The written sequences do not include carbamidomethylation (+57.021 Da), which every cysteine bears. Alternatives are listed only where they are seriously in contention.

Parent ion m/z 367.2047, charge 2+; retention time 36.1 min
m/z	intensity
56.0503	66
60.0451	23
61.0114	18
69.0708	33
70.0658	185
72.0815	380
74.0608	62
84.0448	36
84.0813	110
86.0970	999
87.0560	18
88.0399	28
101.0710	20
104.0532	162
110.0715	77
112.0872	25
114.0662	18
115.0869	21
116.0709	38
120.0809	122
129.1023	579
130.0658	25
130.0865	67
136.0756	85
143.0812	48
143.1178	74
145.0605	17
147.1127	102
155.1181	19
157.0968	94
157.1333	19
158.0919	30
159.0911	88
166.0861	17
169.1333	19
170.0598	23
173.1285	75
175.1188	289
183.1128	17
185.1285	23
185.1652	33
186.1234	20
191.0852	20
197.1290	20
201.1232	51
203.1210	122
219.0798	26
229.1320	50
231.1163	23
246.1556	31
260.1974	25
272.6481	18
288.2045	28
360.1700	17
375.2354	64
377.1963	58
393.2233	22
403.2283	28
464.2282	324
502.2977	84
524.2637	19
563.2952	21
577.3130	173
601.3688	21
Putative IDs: {"GVLSMAR": 0.95}
Modifications: none
Intensity explained: 63%
Observed mass: 732.395 Da
Residues the ladder does not order: G1-V2
Explained peaks: 175.12 (y1); 246.16 (y2); 377.20 (y3); 464.23 (y4); 577.31 (y5); 157.10 (b2); 158.09 (y1-NH3); 229.13 (y2-NH3); 360.17 (y3-NH3); 129.10 (a2); 173.13 (int. LS-CO); 183.11 (int. LS-H2O); 191.09 (int. SM-CO); 201.12 (int. LS); 219.08 (int. SM); 60.05 (imm. S); 72.08 (imm. V); 86.10 (imm. L/I); 104.05 (imm. M); 112.09 (imm. R-NH3)

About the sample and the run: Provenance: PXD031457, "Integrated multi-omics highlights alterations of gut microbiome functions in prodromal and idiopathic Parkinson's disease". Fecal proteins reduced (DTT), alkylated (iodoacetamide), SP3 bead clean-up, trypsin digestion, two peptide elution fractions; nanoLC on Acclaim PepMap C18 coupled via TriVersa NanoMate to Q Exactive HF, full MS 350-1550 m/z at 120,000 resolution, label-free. The sample: organism: human gut metagenome; material: feces. Protease for the digest: trypsin. Acquisition instrument: Q Exactive HF.